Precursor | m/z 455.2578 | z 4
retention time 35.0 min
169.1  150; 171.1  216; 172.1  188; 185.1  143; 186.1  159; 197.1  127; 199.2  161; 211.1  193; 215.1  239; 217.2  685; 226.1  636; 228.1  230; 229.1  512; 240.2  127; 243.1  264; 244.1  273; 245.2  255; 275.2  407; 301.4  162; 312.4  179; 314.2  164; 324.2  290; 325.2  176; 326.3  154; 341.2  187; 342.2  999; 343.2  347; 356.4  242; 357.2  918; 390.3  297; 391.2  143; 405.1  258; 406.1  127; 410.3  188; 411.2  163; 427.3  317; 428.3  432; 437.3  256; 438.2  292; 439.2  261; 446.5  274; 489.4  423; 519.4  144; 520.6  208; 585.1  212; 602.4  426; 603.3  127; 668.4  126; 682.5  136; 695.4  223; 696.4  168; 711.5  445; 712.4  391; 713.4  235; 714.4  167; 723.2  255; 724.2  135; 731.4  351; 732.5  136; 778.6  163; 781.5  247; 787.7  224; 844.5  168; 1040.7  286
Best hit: MIEFEKPVIEIVDKK (very high)
Modifications: none; Molecular formula: C84H140N18O24S; Theoretical neutral mass: 1817.0009 Da; Error: +0.7 ppm; Backbone bonds with an ion: 11 of 14; Measured neutral mass: 1817.002 Da
Peak identities:
  275.2 y2
  390.3 y3
  489.4 y4
  602.4 y5
  731.4 y6
  844.5 y7
  1040.7 y9
  585.1 y10^2
  723.2 y12^2
  787.7 y13^2
  438.2 b7^2
  217.2 a2
  603.3 y5 13C
  732.5 y6 13C

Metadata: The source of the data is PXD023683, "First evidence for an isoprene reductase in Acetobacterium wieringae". Experimental condition: organism: enrichment culture (Acetobacterium wieringae and Comamonas sp.); material: cells; medium: H2/bicarbonate minimal medium; treatment: no isoprene; time: 10 days. Enzymatic digestion was performed using trypsin. The fragmentation method was HCD, and the measurements were made on Orbitrap Fusion Lumos. Low-resolution MS/MS; allow 0.5 m/z on fragment masses.